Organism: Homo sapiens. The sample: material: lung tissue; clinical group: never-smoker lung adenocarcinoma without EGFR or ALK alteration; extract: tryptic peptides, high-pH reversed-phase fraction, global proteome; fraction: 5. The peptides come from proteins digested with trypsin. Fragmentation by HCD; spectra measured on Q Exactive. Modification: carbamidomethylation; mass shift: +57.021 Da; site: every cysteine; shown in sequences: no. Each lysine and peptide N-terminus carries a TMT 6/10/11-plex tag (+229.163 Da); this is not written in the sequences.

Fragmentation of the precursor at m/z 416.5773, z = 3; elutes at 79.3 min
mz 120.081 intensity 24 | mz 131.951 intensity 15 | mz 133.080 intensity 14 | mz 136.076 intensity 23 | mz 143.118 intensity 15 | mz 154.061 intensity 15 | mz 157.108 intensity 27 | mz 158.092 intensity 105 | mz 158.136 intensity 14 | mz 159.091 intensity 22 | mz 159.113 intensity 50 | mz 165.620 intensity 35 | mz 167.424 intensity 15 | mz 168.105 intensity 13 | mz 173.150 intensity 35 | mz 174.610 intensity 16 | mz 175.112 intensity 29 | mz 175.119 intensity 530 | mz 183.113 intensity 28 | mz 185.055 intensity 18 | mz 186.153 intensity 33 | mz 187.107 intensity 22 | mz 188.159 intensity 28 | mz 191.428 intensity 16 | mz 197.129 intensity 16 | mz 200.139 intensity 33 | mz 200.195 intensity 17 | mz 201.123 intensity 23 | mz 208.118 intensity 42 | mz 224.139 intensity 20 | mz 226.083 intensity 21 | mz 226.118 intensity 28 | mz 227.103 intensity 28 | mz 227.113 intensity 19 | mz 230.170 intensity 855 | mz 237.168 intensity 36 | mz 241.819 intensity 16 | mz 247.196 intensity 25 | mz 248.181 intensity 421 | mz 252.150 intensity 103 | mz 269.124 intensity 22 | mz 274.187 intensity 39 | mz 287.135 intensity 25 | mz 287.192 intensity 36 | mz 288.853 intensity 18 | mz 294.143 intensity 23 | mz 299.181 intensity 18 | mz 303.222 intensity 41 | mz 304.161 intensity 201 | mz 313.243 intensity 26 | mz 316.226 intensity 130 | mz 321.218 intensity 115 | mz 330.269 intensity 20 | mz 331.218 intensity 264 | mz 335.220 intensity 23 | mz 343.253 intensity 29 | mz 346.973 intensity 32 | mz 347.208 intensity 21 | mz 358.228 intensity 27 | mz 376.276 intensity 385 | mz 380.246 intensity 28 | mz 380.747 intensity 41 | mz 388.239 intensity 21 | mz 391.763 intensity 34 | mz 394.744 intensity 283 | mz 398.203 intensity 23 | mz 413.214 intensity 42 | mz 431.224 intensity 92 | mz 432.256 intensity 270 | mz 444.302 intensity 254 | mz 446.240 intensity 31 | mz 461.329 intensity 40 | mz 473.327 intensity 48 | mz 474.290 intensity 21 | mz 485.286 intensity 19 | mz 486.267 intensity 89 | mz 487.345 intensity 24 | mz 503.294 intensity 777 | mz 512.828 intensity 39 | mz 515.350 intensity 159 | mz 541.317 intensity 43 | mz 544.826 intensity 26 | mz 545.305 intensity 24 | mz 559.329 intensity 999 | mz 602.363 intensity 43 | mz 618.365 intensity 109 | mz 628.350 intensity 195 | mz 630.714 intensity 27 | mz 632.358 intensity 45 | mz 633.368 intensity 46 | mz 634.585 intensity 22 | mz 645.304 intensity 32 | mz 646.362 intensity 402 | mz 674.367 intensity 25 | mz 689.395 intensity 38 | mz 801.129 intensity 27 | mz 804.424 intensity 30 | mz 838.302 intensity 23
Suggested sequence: TLDSEPK
P(correct): 0.90
Molecular formula: C49[13C]8H96N10[15N]2O18
Calculated monoisotopic mass: 1246.7175 Da
Mass error: -5.9 ppm
Bond coverage: 6 of 6
Species: Homo sapiens
Neutral mass: 1246.710 Da
Order taken from the database: none
Labelled peaks:
mz,ion
230.170,tag ion
237.168,y2^2
303.222,a1
331.218,b1
376.276,y1
444.302,b2
473.327,y2
541.317,b3-18
559.329,b3
602.363,y3
618.365,a4
628.350,b4-18
646.362,b4
689.395,y4
804.424,y5